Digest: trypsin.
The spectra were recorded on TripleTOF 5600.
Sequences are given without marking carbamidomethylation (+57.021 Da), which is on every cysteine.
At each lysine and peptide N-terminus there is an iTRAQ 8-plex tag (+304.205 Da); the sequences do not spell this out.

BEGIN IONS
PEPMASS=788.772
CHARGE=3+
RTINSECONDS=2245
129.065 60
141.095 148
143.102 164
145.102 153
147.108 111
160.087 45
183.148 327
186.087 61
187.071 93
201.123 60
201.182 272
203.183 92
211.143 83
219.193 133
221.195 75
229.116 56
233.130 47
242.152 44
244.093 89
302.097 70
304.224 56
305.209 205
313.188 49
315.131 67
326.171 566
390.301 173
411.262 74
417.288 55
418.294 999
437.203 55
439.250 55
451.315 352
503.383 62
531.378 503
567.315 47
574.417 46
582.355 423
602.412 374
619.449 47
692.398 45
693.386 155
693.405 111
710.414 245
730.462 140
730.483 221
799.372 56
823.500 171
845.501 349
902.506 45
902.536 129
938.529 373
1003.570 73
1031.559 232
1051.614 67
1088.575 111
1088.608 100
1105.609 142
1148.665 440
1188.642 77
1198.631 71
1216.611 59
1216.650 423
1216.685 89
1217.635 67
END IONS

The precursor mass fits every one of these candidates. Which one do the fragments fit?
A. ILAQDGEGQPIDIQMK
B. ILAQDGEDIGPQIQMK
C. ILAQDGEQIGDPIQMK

Choice A (ILAQDGEGQPIDIQMK). Matches (b and y ions) = 16 for A, 11 for B and 11 for C.

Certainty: almost certain
Matched peaks: int(PI-CO) (183.148), int(GQ) (186.087), int(GE) (187.071), int(ID-CO) (201.123), int(PI) (211.143), int(ID) (229.116), int(QD) (244.093), int(DGE) (302.097), whole tag (305.209), int(LAQ) (313.188), int(AQD) (315.131), int(PID) (326.171), a1 (390.301), b1 (418.294), y1 (451.315), a2 (503.383), b2 (531.378), int(PIDIQ) (567.315), a3 (574.417), y2 (582.355), b3 (602.412), y3-NH3 (693.386), y3 (710.414), b4 (730.483), y4 (823.500), b5 (845.501), b6 (902.536), y5 (938.529), a7 (1003.570), b7 (1031.559), y6 (1051.614), b8 (1088.575), y7 (1148.665), a9 (1188.642), b9-H2O (1198.631), b9 (1216.650)